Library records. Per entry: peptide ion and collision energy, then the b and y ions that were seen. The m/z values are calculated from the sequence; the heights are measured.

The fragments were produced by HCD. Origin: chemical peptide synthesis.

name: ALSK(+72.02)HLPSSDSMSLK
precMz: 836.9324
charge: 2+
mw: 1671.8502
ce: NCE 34
mzs: [147.113, 185.128, 260.197, 272.160, 347.229, 384.184, 472.277, 478.269, 554.785, 565.301, 598.301, 601.298, 609.336, 680.328, 701.356, 722.420, 744.872, 767.360, 854.392, 906.504, 951.445, 1064.529, 1108.563, 1195.595, 1201.588, 1413.668]
intensities: [12, 8, 7, 3, 11, 2, 3, 4, 2, 13, 2, 2, 34, 2, 3, 34, 5, 4, 7, 1, 100, 25, 4, 4, 18, 4]
label: ["y1", "b2", "y2", "b3", "y3", "y7++", "b4", "y4", "b10++", "y5", "b11++", "y11++", "b5", "y6", "y12++", "b6", "y13++", "y7", "y8", "b8", "y9", "y10", "b10", "b11", "y11", "b13"]

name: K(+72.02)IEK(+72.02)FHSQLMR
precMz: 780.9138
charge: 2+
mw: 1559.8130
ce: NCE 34
mzs: [175.119, 306.159, 314.207, 386.200, 419.243, 443.250, 459.734, 547.302, 559.792, 624.314, 634.334, 643.366, 680.856, 771.393, 790.435, 918.461, 927.493, 1014.525, 1118.578, 1142.584, 1247.620, 1255.668, 1360.704]
intensities: [25, 11, 27, 5, 11, 27, 5, 11, 11, 16, 58, 8, 10, 70, 2, 73, 7, 3, 42, 4, 100, 5, 15]
label: ["y1", "y2", "b2", "y6++", "y3", "b3", "y7++", "y4", "y8++", "y9++", "y5", "b4", "y10++", "y6", "b5", "y7", "b6", "b7", "y8", "b8", "y9", "b9", "y10"]

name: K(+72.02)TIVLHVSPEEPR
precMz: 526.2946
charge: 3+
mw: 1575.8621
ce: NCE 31
mzs: [175.119, 272.172, 302.171, 314.158, 314.207, 357.674, 382.737, 401.214, 415.255, 432.271, 475.738, 475.787, 514.324, 530.257, 532.280, 581.814, 627.310, 627.408, 638.356, 653.356, 688.880, 714.342, 764.466, 813.410, 863.535, 950.469, 950.567, 1063.553, 1162.621]
intensities: [53, 85, 35, 21, 14, 5, 56, 14, 10, 4, 33, 14, 16, 1, 18, 36, 68, 13, 21, 9, 47, 100, 9, 53, 3, 19, 8, 4, 2]
label: ["y1", "y2", "b2", "y5++", "b5++", "y6++", "b6++", "y3", "b3", "b7++", "y8++", "b8++", "b4", "y4", "y9++", "y10++", "y5", "b5", "y11++", "b11++", "y12++", "y6", "b6", "y7", "b7", "y8", "b8", "y9", "y10"]

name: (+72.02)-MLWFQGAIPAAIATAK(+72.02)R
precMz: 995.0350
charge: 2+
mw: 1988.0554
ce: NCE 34
mzs: [175.119, 204.069, 317.153, 446.272, 503.232, 547.320, 618.357, 650.301, 731.441, 835.381, 906.418, 970.568, 1083.652, 1154.689, 1211.711, 1339.769, 1486.838]
intensities: [15, 5, 25, 3, 29, 3, 6, 7, 4, 17, 3, 100, 19, 9, 28, 17, 12]
label: ["y1", "b1", "b2", "y3", "b3", "y4", "y5", "b4", "y6", "b6", "b7", "y9", "y10", "y11", "y12", "y13", "y14"]

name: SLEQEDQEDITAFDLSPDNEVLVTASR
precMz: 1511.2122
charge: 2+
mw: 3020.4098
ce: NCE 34
mzs: [175.119, 201.123, 262.151, 330.166, 333.188, 434.236, 458.225, 533.304, 587.267, 646.388, 702.294, 745.457, 830.353, 959.395, 988.542, 1074.422, 1200.622, 1287.654, 1400.738, 1515.765, 1662.833, 1733.870, 1834.918, 1948.002]
intensities: [17, 9, 8, 11, 21, 71, 7, 31, 11, 34, 15, 25, 7, 9, 30, 11, 100, 60, 36, 28, 21, 26, 22, 8]
label: ["y1", "b2", "y2", "b3", "y3", "y4", "b4", "y5", "b5", "y6", "b6", "y7", "b7", "b8", "y9", "b9", "y11", "y12", "y13", "y14", "y15", "y16", "y17", "y18"]

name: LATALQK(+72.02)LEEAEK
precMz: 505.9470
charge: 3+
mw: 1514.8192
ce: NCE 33
mzs: [147.113, 185.128, 276.155, 286.176, 347.193, 357.213, 476.235, 580.314, 605.278, 615.832, 666.356, 701.875, 718.362, 1046.536, 1159.620]
intensities: [92, 100, 30, 31, 48, 16, 45, 59, 54, 49, 94, 69, 71, 24, 14]
label: ["y1", "b2", "y2", "b3", "y3", "b4", "y4", "y9++", "y5", "y10++", "y11++", "y12++", "y6", "y8", "y9"]

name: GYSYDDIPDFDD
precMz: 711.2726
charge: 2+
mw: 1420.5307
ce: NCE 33
mzs: [134.045, 221.092, 249.072, 308.124, 396.140, 586.214, 608.220, 701.241, 721.304, 814.325]
intensities: [15, 20, 46, 18, 19, 4, 100, 5, 5, 6]
label: ["y1", "b2", "y2", "b3", "y3", "b5", "y5", "b6", "y6", "b7"]

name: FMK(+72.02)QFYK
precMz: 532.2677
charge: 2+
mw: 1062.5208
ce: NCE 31
mzs: [147.113, 279.116, 310.176, 393.213, 457.245, 458.733, 479.232, 585.303, 607.291, 754.359, 785.419, 916.460]
intensities: [46, 9, 26, 3, 30, 14, 16, 24, 12, 3, 100, 50]
label: ["y1", "b2", "y2", "y5++", "y3", "y6++", "b3", "y4", "b4", "b5", "y5", "y6"]

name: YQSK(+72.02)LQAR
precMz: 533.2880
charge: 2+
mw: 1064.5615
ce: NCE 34
mzs: [175.119, 246.156, 292.129, 344.211, 374.215, 379.161, 451.756, 487.299, 687.415, 774.447, 891.457, 902.505]
intensities: [11, 6, 14, 1, 10, 2, 1, 17, 12, 100, 1, 10]
label: ["y1", "y2", "b2", "y5++", "y3", "b3", "y7++", "y4", "y5", "y6", "b7", "y7"]

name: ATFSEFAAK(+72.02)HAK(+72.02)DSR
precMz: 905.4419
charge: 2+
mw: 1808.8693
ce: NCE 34
mzs: [173.092, 175.119, 262.151, 320.160, 377.178, 407.193, 493.257, 528.775, 536.235, 564.294, 577.294, 637.828, 648.331, 683.304, 702.349, 745.865, 754.341, 785.390, 819.400, 825.378, 869.923, 985.506, 1025.494, 1056.543, 1127.580, 1162.553, 1233.590, 1274.649, 1403.691, 1433.706, 1490.723, 1548.733, 1637.792]
intensities: [13, 16, 100, 4, 14, 8, 4, 3, 5, 6, 17, 14, 39, 4, 3, 10, 5, 79, 9, 3, 4, 47, 3, 69, 76, 4, 4, 54, 19, 4, 24, 13, 7]
label: ["b2", "y1", "y2", "b3", "y3", "b4", "y7++", "y8++", "b5", "y9++", "y4", "y10++", "y5", "b6", "y11++", "y12++", "b7", "y6", "y13++", "b8", "y14++", "y7", "b9", "y8", "y9", "b10", "b11", "y10", "y11", "b12", "y12", "b13", "y13"]

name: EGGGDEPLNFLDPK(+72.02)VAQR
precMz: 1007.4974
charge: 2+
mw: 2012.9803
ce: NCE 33
mzs: [175.119, 303.178, 374.215, 416.141, 473.283, 545.184, 735.409, 755.321, 770.452, 869.364, 885.479, 998.563, 1145.631, 1259.674, 1372.758, 1469.811]
intensities: [8, 3, 14, 4, 4, 3, 1, 1, 100, 1, 18, 14, 16, 15, 3, 22]
label: ["y1", "y2", "y3", "b5", "y4", "b6", "y12++", "b8", "y6", "b9", "y7", "y8", "y9", "y10", "y11", "y12"]

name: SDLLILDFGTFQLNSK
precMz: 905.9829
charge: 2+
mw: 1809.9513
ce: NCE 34
mzs: [147.113, 203.066, 234.145, 316.150, 348.188, 429.234, 461.272, 542.318, 589.330, 736.399, 894.468, 1041.536, 1156.563, 1269.647, 1382.731]
intensities: [11, 10, 10, 100, 15, 44, 16, 11, 9, 9, 22, 17, 24, 30, 11]
label: ["y1", "b2", "y2", "b3", "y3", "b4", "y4", "b5", "y5", "y6", "y8", "y9", "y10", "y11", "y12"]